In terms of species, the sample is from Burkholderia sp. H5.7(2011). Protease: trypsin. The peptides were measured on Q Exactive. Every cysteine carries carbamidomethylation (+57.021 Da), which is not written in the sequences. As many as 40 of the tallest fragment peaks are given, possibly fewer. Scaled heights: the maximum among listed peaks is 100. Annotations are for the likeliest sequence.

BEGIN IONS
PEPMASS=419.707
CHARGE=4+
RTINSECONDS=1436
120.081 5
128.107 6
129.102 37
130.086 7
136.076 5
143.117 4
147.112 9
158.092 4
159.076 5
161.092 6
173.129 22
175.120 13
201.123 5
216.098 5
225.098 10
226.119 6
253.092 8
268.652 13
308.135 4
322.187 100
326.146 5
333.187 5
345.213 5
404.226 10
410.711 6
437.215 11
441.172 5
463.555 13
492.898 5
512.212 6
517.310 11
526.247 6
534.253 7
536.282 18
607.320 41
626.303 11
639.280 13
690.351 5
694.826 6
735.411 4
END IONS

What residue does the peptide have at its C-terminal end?
The residue is arginine (R).

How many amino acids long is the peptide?
Its length is 15 residues.

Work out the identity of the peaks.
F immonium (120.081); y1-NH3 (158.092); a2 (173.129); y1 (175.120); b2 (201.123); int TN (216.098); int SH (225.098); int HD (253.092); int TSH-H2O (308.135); y2 (322.187); int TSH (326.146); y3 (437.215); int TSHD (441.172); y12³⁺ (463.555); y14³⁺ (526.247); y4 (536.282); y5 (607.320); y11²⁺ (626.303); y12²⁺ (694.826); y6 (735.411)

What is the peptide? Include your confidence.
VTSHDATNDKAVDFR
Certainty: confident, 99%

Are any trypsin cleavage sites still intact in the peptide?
1 left uncut: after K10.

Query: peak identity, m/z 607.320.
The ion at m/z 607.320 is y5, corresponding to the last 5 residues (AVDFR), charge 1+.